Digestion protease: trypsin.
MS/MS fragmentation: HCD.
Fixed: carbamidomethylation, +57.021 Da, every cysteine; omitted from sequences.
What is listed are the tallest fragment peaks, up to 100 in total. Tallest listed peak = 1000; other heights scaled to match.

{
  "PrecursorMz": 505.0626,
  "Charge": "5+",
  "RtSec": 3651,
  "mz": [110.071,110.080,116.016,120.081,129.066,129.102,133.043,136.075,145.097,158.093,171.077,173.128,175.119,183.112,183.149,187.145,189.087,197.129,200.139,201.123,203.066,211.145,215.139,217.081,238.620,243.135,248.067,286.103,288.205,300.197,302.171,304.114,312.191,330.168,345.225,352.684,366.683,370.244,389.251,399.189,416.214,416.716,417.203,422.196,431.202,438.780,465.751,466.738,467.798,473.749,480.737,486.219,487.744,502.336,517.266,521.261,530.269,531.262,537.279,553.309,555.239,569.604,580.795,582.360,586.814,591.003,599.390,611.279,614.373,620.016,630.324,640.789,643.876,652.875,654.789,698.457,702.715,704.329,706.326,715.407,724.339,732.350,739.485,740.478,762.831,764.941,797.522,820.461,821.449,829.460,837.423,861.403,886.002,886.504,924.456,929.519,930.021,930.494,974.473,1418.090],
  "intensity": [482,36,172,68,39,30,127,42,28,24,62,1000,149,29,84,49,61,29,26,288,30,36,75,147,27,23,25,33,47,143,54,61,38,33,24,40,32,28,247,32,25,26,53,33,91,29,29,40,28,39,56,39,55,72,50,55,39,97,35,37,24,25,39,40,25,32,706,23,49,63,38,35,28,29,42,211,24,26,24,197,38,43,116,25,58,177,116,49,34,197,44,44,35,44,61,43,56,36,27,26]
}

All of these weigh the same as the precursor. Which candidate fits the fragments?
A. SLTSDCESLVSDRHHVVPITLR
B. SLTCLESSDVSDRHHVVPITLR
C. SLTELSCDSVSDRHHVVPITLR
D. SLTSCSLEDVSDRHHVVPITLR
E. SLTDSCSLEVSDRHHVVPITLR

The answer is SLTDSCSLEVSDRHHVVPITLR, option E.

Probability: 99%
Ion assignments:
175.12,y1 +R
288.21,y2 +L
389.25,y3 +T
502.34,y4 +I
599.39,y5 +P
300.20,y5++
698.46,y6 +V
797.52,y7 +V
467.80,y8++ +H
614.37,y10++ +RH
715.41,y12++ +SD
764.94,y13++ +V
829.46,y14++ +E
553.31,y14+++
886.00,y15++ +L
591.00,y15+++
929.52,y16++ +S
620.02,y16+++
201.12,b2 +SL
302.17,b3 +T
417.20,b4 +D
158.09,y1-NH3
582.36,y5-NH3
820.46,y14-H2O++
183.11,b2-H2O
399.19,b4-H2O
486.22,b5-H2O
173.13,a2
183.15,int. PI-CO
187.15,int. LT-CO
189.09,int. TD-CO
197.13,int. VP
203.07,int. DS
211.15,int. PI
215.14,int. LT
217.08,int. TD
243.14,int. LE
286.10,int. TDS-H2O
304.11,int. TDS
312.19,int. PIT
330.17,int. LTD
110.07,imm. H
133.04,imm. C(cam)
886.50,y15++ isotope
930.02,y16++ isotope